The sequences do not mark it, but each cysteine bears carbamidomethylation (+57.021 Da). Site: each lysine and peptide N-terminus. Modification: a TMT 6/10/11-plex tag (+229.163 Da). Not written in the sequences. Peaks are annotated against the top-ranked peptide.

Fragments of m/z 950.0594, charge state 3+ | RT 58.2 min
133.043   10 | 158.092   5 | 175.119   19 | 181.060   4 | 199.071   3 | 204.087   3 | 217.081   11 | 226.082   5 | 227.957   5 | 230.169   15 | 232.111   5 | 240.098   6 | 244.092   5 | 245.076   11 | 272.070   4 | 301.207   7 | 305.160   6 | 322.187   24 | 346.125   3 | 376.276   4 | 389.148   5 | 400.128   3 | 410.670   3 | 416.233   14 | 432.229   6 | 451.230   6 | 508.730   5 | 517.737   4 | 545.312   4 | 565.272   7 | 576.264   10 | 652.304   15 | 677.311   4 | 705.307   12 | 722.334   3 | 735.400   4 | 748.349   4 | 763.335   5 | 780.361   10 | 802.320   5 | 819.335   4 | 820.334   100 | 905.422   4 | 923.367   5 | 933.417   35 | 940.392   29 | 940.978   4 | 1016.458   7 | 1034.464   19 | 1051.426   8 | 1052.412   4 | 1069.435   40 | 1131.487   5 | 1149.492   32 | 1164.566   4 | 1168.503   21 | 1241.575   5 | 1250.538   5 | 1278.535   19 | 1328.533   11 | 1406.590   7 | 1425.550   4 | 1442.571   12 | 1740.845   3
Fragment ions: 133.043 = immonium C(cam); 158.092 = y1-NH3; 175.119 = y1; 199.071 = internal TD-H2O; 217.081 = internal TD; 226.082 = internal NE-H2O; 230.169 = whole tag; 244.092 = internal NE; 245.076 = internal ED; 301.207 = b1; 305.160 = y2-NH3; 322.187 = y2; 346.125 = internal TDE; 389.148 = internal CVE; 416.233 = b2; 451.230 = y3; 565.272 = y4; 576.264 = b3; 652.304 = y5; 677.311 = a4; 705.307 = b4; 763.335 = y6-NH3; 780.361 = y6; 802.320 = b5-H2O; 820.334 = b5; 905.422 = a6; 923.367 = y7-NH3; 933.417 = b6; 940.392 = y7; 1016.458 = b7-H2O; 1034.464 = b7; 1051.426 = y8-H2O; 1052.412 = y8-NH3; 1069.435 = y8; 1131.487 = b8-H2O; 1149.492 = b8; 1168.503 = y9; 1250.538 = a9; 1278.535 = b9; 1328.533 = y10; 1406.590 = b10; 1425.550 = y11-NH3; 1442.571 = y11
Leading candidate: ADCEDLTDEQNCVECQSNEFR
Est. probability: 99%
Formula: C109[13C]4H175N32[15N]O47S3
Intensity explained: 87%
Bonds covered: 20 of 20
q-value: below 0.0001

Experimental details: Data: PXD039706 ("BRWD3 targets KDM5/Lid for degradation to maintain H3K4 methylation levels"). The sample was obtained from Drosophila melanogaster. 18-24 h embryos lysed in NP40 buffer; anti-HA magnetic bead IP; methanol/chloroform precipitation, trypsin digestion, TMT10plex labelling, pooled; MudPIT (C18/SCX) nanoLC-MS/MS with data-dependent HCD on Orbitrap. Recorded for this sample: material: embryos; time: 18-24 h after egg laying; extract: anti-HA immunoprecipitation; mixed conditions: BRWD3-HA IP and Oregon-R control IP, 3 replicates each. Protein digestion was performed with trypsin. Run on Orbitrap Fusion, fragmented with HCD.